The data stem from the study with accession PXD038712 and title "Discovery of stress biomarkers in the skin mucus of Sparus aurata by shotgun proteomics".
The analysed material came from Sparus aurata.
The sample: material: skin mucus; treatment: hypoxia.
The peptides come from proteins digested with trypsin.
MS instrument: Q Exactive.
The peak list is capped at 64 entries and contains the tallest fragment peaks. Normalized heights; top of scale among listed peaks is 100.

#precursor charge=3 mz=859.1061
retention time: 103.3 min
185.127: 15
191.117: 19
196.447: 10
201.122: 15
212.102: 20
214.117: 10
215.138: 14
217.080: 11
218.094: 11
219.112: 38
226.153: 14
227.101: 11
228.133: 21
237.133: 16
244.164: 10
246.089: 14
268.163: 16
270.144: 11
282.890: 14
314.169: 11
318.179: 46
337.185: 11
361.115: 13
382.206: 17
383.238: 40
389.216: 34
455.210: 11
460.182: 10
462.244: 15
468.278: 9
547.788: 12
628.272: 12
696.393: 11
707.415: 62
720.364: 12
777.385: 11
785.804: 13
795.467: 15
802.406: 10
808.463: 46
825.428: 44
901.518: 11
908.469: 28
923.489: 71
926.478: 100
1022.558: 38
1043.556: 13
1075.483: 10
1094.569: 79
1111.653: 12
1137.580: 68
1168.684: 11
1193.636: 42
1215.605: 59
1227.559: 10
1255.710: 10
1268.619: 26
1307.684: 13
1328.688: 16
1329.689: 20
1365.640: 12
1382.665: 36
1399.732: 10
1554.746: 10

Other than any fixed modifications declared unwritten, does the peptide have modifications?
Negative.

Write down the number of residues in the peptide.
It contains 23 residues.

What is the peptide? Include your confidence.
KPEIDIETPAVNMDVDTPNIHVK (confidence 99%)

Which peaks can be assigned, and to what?
* 212.102 = internal-PN
* 214.117 = internal-VN
* 217.080 = internal-DT
* 218.094 = internal-NM-CO
* 226.153 = b(2)
* 227.101 = internal-PE
* 228.133 = internal-NI
* 237.133 = internal-HV
* 246.089 = internal-NM
* 268.163 = internal-PAV
* 270.144 = internal-TPA
* 337.185 = b(3)-H2O
* 361.115 = internal-NMD
* 382.206 = internal-PAVN
* 383.238 = y(3)
* 455.210 = internal-PEID
* 460.182 = internal-VNMD
* 462.244 = y(8)^2
* 468.278 = b(4)
* 547.788 = b(10)^2
* 628.272 = internal-PAVNMD
* 696.393 = b(6)
* 707.415 = y(6)
* 808.463 = y(7)
* 825.428 = b(7)
* 908.469 = b(8)-H2O
* 923.489 = y(8)
* 926.478 = b(8)
* 1022.558 = y(9)
* 1094.569 = b(10)
* 1137.580 = y(10)
* 1193.636 = b(11)
* 1268.619 = y(11)
* 1307.684 = b(12)
* 1365.640 = y(12)-NH3
* 1382.665 = y(12)

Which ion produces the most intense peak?
The signal at m/z 926.478 corresponds to b(8), namely the first 8 residues (KPEIDIET), charge 1+.

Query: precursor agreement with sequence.
Using the theoretical m/z of 859.1073, one obtains an error of -1.4 ppm.

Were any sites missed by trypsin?
Missed sites: 0.